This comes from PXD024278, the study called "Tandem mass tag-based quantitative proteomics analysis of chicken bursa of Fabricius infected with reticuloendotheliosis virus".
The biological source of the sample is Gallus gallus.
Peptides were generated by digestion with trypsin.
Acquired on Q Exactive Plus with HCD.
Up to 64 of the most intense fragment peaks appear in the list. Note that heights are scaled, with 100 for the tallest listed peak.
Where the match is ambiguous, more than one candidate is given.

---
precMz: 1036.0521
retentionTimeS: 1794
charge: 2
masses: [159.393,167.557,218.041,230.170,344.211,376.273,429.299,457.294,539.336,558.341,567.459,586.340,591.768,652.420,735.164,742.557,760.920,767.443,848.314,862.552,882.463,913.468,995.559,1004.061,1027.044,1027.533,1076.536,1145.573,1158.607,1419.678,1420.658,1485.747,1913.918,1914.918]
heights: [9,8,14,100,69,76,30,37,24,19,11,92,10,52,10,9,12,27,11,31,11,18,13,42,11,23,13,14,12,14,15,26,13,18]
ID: (tmt)-NIEPTEYIDDLYK(tmt) - 99%
Molecular formula: C89[13C]8H149N17[15N]2O30
Calculated monoisotopic mass: 2070.0927 Da
Intensity explained: 75%
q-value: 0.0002
Protein's organism: Gallus gallus
Order taken from the database: P4-E6
Ions assigned: 230.17 whole tag, 344.21 b(1), 376.27 y(1), 429.30 a(2), 457.29 b(2), 539.34 y(2), 558.34 a(3), 586.34 b(3), 652.42 y(3), 767.44 y(4), 882.46 y(5), 913.47 b(6), 995.56 y(6), 1027.04 precursor-H2O^2, 1027.53 precursor-NH3^2, 1076.54 b(7), 1158.61 y(7), 1419.68 b(10), 1485.75 y(10)